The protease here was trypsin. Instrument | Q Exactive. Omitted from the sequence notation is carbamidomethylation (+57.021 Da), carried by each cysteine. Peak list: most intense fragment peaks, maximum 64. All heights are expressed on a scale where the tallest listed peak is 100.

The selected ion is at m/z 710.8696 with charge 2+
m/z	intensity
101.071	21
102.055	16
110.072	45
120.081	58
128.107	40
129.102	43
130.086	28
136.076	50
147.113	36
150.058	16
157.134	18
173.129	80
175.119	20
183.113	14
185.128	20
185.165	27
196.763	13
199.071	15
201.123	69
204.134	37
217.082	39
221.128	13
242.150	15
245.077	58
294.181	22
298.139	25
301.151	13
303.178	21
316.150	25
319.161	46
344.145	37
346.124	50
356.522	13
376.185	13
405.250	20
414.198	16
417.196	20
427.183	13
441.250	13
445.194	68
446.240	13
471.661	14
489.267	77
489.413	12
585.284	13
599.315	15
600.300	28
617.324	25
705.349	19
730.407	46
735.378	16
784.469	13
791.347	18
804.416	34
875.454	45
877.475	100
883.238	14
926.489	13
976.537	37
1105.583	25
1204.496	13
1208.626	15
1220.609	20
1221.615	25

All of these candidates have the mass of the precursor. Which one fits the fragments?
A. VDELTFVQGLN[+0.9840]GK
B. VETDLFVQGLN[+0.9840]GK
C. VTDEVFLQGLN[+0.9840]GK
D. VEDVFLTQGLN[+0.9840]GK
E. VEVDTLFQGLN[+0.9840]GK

Choose C, VTDEVFLQGLN[+0.9840]GK.

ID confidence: secure, 99%
Interpreted peaks: 101.071 [Imm-Q], 102.055 [Imm-E], 120.081 [Imm-F], 129.102 [y1-H2O], 130.086 [y1-NH3], 147.113 [y1], 173.129 [a2], 183.113 [b2-H2O], 199.071 [int. TD-H2O], 201.123 [b2], 204.134 [y2], 217.082 [int. TD], 242.150 [int. LQ], 245.077 [int. DE], 298.139 [b3-H2O], 301.151 [y3-H2O], 316.150 [b3], 319.161 [y3], 344.145 [int. DEV], 346.124 [int. TDE], 376.185 [int. EVF], 414.198 [int. QGLN[+0.9840]], 417.196 [a4], 427.183 [b4-H2O], 445.194 [b4], 446.240 [int. FLQG], 489.267 [y5], 600.300 [y6-NH3], 617.324 [y6], 730.407 [y7], 804.416 [b7], 877.475 [y8], 976.537 [y9], 1105.583 [y10], 1220.609 [y11], 1221.615 [y11 13C]